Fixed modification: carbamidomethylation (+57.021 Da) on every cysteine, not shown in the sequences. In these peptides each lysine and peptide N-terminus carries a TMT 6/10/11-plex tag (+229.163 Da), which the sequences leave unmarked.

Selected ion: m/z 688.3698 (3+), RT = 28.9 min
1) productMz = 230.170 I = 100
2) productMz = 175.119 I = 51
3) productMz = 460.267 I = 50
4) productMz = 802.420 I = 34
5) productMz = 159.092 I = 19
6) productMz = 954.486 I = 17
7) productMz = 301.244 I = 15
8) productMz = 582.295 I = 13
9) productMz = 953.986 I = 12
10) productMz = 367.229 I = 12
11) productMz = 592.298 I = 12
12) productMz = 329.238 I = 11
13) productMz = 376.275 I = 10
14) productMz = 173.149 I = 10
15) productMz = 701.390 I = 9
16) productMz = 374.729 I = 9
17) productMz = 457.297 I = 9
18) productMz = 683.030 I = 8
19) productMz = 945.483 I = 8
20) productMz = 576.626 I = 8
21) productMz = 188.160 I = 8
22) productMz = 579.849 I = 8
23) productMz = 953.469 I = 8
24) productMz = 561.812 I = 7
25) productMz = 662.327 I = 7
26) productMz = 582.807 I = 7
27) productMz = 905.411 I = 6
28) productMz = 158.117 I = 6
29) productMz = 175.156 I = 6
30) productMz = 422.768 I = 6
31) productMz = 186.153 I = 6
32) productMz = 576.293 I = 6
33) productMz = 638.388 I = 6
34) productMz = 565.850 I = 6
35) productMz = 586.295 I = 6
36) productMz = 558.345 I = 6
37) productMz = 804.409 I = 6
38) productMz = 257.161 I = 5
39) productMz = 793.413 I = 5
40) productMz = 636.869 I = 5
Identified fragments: y1 +R = 175.119, y3 +WV = 460.267, y5 +SD = 662.327, y8 +GGE = 905.411, b1 +V = 329.238, b2 +Q = 457.297, b3 +T = 558.345, b6^2 +KNE = 579.849, b8^2 +GG = 636.869, b9^2 +E = 701.390, b11^2 +SD = 802.420, y2-NH3 = 257.161, b11-H2O^2 = 793.413, a1 = 301.244, W immonium = 159.092, intact tag = 230.170
Best hit: VQTKNEGGESDWVR 0.99
Molecular formula: C83[13C]8H145N23[15N]2O29 | Theoretical neutral mass: 2062.0849 Da | Order taken from the database: K4-E6, S10-D11, W12-V13

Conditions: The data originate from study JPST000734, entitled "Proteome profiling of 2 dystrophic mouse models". Derived from Mus musculus. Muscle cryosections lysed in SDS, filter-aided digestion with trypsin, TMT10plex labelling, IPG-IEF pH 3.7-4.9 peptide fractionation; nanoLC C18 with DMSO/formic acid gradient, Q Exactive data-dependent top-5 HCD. The digestion used trypsin. Spectra were recorded on Q Exactive using HCD fragmentation.